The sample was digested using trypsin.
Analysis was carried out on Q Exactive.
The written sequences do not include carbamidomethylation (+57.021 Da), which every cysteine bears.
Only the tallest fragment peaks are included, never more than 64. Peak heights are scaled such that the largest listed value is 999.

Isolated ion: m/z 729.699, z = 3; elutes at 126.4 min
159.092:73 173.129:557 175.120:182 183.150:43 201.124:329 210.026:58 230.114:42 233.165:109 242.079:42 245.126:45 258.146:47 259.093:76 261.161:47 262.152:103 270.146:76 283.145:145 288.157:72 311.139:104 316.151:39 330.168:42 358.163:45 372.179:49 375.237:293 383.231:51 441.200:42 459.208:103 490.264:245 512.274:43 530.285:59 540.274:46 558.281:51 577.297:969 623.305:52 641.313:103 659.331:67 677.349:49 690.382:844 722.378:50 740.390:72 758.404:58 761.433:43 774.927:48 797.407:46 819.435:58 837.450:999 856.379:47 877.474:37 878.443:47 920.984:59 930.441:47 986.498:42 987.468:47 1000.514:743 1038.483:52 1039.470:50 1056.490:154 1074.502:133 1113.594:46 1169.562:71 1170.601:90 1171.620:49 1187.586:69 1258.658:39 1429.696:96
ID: TVSIEEVGDSGLYFLSDLSR
Chance of being right: 99%
Also possible: -
Modified residues: none | Chemical formula: C96H151N23O35 | Calculated monoisotopic mass: 2186.0743 Da | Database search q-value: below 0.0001 | Order not shown by the fragments: T1-V2, I4-E5, G8-D9, S10-G11
Annotation:
159.092 73 ?
173.129 557 a2
175.120 182 y1
183.150 43 ?
201.124 329 b2
210.026 58 ?
230.114 42 ?
233.165 109 FL-CO internal
242.079 42 ?
245.126 45 y2-NH3
258.146 47 SGL internal
259.093 76 EE internal
261.161 47 FL internal
262.152 103 y2
270.146 76 b3-H2O
283.145 145 YF-CO internal
288.157 72 b3
311.139 104 YF internal
316.151 39 LSD internal
330.168 42 SIE internal
358.163 45 EEV internal
372.179 49 IEE internal
375.237 293 y3
383.231 51 b4-H2O
441.200 42 ?
459.208 103 SIEE internal
490.264 245 y4
512.274 43 b5-H2O
530.285 59 b5
540.274 46 ?
558.281 51 ?
577.297 969 y5
623.305 52 ?
641.313 103 b6-H2O
659.331 67 b6
677.349 49 ?
690.382 844 y6
722.378 50 ?
740.390 72 b7-H2O
758.404 58 b7
761.433 43 ?
774.927 48 ?
797.407 46 b8-H2O
819.435 58 y7-H2O
837.450 999 y7
856.379 47 ?
877.474 37 ?
878.443 47 ?
920.984 59 ?
930.441 47 b9
986.498 42 ?
987.468 47 ?
1000.514 743 y8
1038.483 52 ?
1039.470 50 ?
1056.490 154 b11-H2O
1074.502 133 b11
1113.594 46 y9
1169.562 71 ?
1170.601 90 ?
1171.620 49 ?
1187.586 69 b12
1258.658 39 ?
1429.696 96 y13